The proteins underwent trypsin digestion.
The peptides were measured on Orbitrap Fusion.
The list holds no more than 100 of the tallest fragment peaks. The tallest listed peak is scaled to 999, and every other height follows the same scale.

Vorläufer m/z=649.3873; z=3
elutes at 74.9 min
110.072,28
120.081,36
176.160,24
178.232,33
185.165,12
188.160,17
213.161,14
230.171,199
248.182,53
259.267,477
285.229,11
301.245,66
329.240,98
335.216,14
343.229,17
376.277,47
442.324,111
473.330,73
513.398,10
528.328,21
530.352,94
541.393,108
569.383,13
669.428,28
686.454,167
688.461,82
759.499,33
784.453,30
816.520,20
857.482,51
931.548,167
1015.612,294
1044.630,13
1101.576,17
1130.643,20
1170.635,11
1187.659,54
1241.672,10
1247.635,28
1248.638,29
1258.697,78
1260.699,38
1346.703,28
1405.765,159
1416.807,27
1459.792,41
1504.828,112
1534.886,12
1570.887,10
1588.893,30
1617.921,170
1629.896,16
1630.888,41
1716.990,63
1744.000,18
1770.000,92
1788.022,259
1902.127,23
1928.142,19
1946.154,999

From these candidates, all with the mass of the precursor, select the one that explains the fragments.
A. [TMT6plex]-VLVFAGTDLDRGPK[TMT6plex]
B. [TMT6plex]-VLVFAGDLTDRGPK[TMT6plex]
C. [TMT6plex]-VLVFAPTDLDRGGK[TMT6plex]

B.

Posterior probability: 0.99
Peak labels: [(376.277, "y1+"), (473.330, "y2+"), (530.352, "y3+"), (686.454, "y4+"), (1015.612, "y7+"), (1130.643, "y8+"), (1187.659, "y9+"), (1258.697, "y10+"), (1405.765, "y11+"), (1504.828, "y12+"), (1617.921, "y13+"), (329.240, "b1+"), (442.324, "b2+"), (541.393, "b3+"), (688.461, "b4+"), (759.499, "b5+"), (816.520, "b6+"), (931.548, "b7+"), (1044.630, "b8+"), (1260.699, "b10+"), (1416.807, "b11+"), (1570.887, "b13+"), (669.428, "y4-NH3+"), (335.216, "y4-NH3++"), (784.453, "y5-NH3+"), (1170.635, "y9-NH3+"), (1241.672, "y10-NH3+"), (301.245, "a1+"), (513.398, "a3+"), (1946.154, "parent+"), (185.165, "int. LV-CO"), (213.161, "int. LV"), (120.081, "immonium F"), (230.171, "whole tag")]